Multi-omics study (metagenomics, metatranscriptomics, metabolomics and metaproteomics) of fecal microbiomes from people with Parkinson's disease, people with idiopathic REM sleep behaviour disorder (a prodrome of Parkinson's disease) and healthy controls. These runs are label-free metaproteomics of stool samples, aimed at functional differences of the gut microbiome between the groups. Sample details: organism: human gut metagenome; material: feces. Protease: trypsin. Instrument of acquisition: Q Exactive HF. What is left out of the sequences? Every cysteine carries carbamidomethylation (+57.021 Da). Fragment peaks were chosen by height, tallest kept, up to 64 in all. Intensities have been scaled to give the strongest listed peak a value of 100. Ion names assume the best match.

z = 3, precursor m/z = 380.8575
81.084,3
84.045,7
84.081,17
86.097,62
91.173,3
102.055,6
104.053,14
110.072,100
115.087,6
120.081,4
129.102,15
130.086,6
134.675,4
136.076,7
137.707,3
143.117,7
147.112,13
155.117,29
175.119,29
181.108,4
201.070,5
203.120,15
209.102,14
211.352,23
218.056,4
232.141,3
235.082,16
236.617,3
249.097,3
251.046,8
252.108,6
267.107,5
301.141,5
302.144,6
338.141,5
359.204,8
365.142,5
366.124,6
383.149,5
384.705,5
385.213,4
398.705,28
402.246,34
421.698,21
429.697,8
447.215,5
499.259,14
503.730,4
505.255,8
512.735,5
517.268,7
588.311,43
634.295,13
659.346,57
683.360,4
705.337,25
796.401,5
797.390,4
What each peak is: 175.12 -> y1 +R, 402.25 -> y3 +NI, 517.27 -> y4 +D, 588.31 -> y5 +A, 659.35 -> y6 +A, 796.40 -> y7 +H, 398.71 -> y7²⁺, 385.21 -> y3-NH3, 499.26 -> y4-H2O, 447.22 -> y8-NH3²⁺, 512.74 -> y9-NH3²⁺, 203.12 -> a2, 181.11 -> int HA-CO, 209.10 -> int HA, 252.11 -> int NH, 383.15 -> int MNH, 86.10 -> imm(L/I), 104.05 -> imm(M), 110.07 -> imm(H)
Shortlist:
  VMNHAADNIR | 99%
Chemical formula: C46H77N17O15S
Precursor error: +0.1 ppm
Share of listed intensity explained: 58%
Measured neutral mass: 1139.551 Da